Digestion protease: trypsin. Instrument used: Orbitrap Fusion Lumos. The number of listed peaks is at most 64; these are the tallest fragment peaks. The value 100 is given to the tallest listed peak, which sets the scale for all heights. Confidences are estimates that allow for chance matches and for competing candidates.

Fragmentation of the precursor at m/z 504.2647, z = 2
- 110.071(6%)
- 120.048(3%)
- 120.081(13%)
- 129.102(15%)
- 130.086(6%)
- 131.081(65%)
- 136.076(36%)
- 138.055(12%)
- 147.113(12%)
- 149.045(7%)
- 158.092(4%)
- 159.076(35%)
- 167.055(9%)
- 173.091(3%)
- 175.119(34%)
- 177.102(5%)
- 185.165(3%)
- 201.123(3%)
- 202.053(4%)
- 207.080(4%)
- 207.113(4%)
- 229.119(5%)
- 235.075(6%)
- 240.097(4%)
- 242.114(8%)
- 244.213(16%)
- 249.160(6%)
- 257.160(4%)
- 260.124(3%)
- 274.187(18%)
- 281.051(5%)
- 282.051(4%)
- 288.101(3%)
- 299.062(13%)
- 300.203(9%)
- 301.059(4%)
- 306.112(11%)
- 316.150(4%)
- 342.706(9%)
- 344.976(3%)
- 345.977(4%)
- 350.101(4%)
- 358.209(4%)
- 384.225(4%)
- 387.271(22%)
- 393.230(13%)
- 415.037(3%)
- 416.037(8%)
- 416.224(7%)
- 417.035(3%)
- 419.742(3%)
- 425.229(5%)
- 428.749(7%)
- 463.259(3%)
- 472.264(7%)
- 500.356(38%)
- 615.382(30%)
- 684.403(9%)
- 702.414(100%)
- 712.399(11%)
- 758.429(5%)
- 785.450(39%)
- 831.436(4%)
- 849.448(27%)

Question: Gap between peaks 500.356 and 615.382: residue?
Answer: The step is 115.026; aspartate (D) has residue mass 115.027 and matches it.

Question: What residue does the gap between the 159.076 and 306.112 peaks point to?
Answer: It works out to 147.036, which fits methionine (M) with oxidation (residue mass 147.035).

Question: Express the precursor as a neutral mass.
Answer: Subtract 1.00728 from the m/z and multiply the result by 2: 1006.515 Da.

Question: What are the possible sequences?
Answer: SAM[Oxidation]SDLLVR, probability 99%

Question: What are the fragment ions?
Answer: y(1) at 175.119; y(2) at 274.187; y(3) at 387.271; y(4) at 500.356; y(5) at 615.382; y(6) at 702.414; y(7) at 849.448; y(7)^2 at 425.229; b(2) at 159.076; b(3) at 306.112; y(1)-NH3 at 158.092; y(2)-NH3 at 257.160; y(6)-H2O at 684.403; y(6)-H2O^2 at 342.706; y(7)-CH4SO at 785.450; y(7)-H2O at 831.436; y(7)-CH4SO^2 at 393.230; y(7)-H2O^2 at 416.224; b(3)-CH4SO at 242.114; b(3)-H2O at 288.101; a(2) at 131.081; parent-CH4SO^2 at 472.264; int. DL-CO at 201.123; int. M[Oxidation]S-CO at 207.080; int. DL at 229.119; int. M[Oxidation]S at 235.075; int. SDL at 316.150; int. M[Oxidation]SD at 350.101

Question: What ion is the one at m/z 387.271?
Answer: What appears at m/z 387.271 is y(3), namely the last 3 residues (LVR), charge 1+.

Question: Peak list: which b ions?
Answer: b2 and b3.